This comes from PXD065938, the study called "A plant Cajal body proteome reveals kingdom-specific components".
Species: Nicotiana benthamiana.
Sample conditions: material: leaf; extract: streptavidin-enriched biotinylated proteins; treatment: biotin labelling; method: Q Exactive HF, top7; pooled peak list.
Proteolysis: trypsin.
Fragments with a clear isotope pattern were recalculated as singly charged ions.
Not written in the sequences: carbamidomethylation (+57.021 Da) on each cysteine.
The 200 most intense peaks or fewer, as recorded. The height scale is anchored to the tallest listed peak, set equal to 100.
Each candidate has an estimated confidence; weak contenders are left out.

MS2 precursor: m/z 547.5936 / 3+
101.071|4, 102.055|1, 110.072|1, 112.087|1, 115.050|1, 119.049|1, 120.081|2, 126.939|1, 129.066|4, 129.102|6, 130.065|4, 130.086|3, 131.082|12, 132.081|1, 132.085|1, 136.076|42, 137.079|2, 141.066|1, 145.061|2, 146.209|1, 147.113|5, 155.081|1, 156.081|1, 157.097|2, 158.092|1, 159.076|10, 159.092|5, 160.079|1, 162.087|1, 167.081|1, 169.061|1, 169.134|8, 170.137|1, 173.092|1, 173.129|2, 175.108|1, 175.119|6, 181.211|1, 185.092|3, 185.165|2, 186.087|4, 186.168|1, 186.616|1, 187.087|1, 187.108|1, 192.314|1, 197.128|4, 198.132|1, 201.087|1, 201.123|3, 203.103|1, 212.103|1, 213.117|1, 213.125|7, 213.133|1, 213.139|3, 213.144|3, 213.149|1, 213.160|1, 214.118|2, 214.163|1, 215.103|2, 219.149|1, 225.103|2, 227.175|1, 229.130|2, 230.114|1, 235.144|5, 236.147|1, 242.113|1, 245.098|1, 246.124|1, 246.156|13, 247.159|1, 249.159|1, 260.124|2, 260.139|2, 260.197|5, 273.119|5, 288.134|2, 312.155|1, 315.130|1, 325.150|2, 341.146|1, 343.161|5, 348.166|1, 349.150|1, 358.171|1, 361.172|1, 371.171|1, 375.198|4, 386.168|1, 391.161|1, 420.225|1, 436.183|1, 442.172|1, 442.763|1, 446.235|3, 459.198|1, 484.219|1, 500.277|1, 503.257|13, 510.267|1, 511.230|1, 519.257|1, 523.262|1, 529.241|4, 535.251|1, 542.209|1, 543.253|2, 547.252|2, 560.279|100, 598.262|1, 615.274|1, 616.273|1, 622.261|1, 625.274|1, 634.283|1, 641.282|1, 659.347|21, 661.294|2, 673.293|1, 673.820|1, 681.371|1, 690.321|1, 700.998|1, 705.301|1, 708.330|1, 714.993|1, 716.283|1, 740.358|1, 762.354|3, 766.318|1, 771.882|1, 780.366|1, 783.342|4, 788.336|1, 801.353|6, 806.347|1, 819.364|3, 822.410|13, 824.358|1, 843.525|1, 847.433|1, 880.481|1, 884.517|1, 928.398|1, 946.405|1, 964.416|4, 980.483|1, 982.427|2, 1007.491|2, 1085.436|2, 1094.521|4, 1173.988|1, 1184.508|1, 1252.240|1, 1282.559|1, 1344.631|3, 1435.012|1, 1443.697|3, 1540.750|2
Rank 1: SATTWSGQYVGGAEAR (very strong, 99%)
Precursor error: -0.0 ppm
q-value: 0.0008
Observed mass: 1639.759 Da
Cleavage: one end was not made by the enzyme
Order not shown by the fragments: S1-A2, G7-Q8
Fragment assignments: 101.071 is immonium Q, 102.055 is immonium E, 112.087 is immonium R-NH3, 115.050 is internal-GG, 129.066 is internal-GA, 129.102 is internal-VG-CO, 131.082 is a2, 132.085 is a2 isotope, 136.076 is immonium Y, 137.079 is immonium Y isotope, 141.066 is b2-H2O, 145.061 is internal-SG, 155.081 is internal-AT-H2O, 157.097 is internal-VG, 158.092 is y1-NH3, 159.076 is b2, 159.092 is immonium W, 160.079 is b2 isotope, 173.092 is internal-AT, 175.108 is internal-TT-CO, 175.119 is y1, 185.092 is internal-TT-H2O, 186.087 is internal-GQ, 201.087 is internal-AE, 203.103 is internal-TT, 214.118 is internal-VGG, 229.130 is y2-NH3, 242.113 is b3-H2O, 246.156 is y2, 247.159 is y2 isotope, 260.124 is b3, 260.139 is internal-TW-CO, 273.119 is internal-SGQ, 288.134 is internal-TW, 315.130 is internal-GGAE, 343.161 is b4-H2O, 349.150 is internal-GQY, 358.171 is y3-NH3, 361.172 is b4, 375.198 is y3, 436.183 is internal-SGQY, 446.235 is y4, 459.198 is internal-WSGQ, 503.257 is y5, 529.241 is b5-H2O, 543.253 is y6-NH3, 560.279 is y6, 616.273 is b6-H2O, 634.283 is b6, 659.347 is y7, 673.293 is b7-H2O, 801.353 is b8-H2O, 819.364 is b8, 822.410 is y8, 964.416 is b9-H2O, 982.427 is b9, 1007.491 is y10, 1094.521 is y11